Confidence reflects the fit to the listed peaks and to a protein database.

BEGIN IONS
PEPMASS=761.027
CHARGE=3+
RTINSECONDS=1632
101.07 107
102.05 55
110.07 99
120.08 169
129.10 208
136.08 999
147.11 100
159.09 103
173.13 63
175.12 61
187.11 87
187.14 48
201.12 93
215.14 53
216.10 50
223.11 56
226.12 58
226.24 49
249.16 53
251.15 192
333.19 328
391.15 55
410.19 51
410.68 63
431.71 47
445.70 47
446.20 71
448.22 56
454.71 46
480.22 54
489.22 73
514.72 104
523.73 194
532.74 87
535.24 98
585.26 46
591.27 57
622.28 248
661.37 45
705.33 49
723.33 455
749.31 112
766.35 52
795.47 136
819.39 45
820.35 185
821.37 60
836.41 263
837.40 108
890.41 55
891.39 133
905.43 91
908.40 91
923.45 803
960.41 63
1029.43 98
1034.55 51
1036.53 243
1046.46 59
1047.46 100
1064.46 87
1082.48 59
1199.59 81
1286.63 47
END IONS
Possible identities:
#1 QSNSK[Carboxymethyl]YAASSYLSLTSSDWK 0.70
Explained peaks: {"147.11": "y1 +K", "333.19": "y2 +W", "448.22": "y3 +D", "535.24": "y4 +S", "622.28": "y5 +S", "723.33": "y6 +T", "836.41": "y7 +L", "923.45": "y8 +S", "1036.53": "y9 +L", "1199.59": "y10 +Y", "1286.63": "y11 +S", "216.10": "b2 +QS", "908.40": "b8", "454.71": "b8^2", "1082.48": "b10 +SS", "129.10": "y1-H2O", "819.39": "y7-NH3", "905.43": "y8-H2O", "585.26": "b5-H2O", "749.31": "b6-NH3", "820.35": "b7-NH3", "410.19": "b7-H2O^2", "410.68": "b7-NH3^2", "890.41": "b8-H2O", "891.39": "b8-NH3", "445.70": "b8-H2O^2", "446.20": "b8-NH3^2", "489.22": "b9-H2O^2", "1064.46": "b10-H2O", "532.74": "b10-H2O^2", "101.07": "a1", "173.13": "int. LS-CO", "187.14": "int. LT-CO", "201.12": "int. LS", "215.14": "int. LT", "136.08": "imm(Y)", "159.09": "imm(W)"}

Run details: The protease used was trypsin. Spectra were acquired on Orbitrap Exploris 480.